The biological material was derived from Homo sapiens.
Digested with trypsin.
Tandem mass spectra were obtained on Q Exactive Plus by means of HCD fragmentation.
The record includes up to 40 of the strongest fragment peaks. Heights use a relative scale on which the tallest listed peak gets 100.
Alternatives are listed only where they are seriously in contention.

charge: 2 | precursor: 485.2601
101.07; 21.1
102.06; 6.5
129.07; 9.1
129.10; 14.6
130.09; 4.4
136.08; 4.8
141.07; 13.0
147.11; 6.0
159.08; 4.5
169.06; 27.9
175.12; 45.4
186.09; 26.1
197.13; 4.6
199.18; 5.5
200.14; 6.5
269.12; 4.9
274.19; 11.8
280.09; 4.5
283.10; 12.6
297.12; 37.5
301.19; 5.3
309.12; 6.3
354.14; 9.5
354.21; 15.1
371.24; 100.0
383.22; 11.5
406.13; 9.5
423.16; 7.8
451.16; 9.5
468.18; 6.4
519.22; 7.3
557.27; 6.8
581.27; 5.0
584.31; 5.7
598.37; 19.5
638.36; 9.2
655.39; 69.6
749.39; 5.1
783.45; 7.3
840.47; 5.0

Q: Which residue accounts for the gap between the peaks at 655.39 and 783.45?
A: The gap comes to 128.06. The residue that fits is glutamine (Q), residue mass 128.06.

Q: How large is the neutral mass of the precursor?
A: Mass (neutral) 968.506 Da, computed as (m/z − 1.00728) × 2.

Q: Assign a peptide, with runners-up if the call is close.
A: EGQGNLPVR
P(correct): 99%

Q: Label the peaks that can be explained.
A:
immonium Q 101.07
a1 102.06
a2 159.08
b2-H2O 169.06
y1 175.12
internal GQ 186.09
internal PV 197.13
y2 274.19
b3-H2O 297.12
b4-H2O 354.14
y3-NH3 354.21
y3 371.24
b5-H2O 468.18
b6-H2O 581.27
y5 598.37
y6-NH3 638.36
y6 655.39
y7 783.45
y8 840.47

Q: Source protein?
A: NEDD8-activating enzyme E1 regulatory subunit (NAE1, Q13564), residues 318 to 326.

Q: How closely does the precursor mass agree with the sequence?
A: Calc. m/z 485.2592, error +1.8 ppm.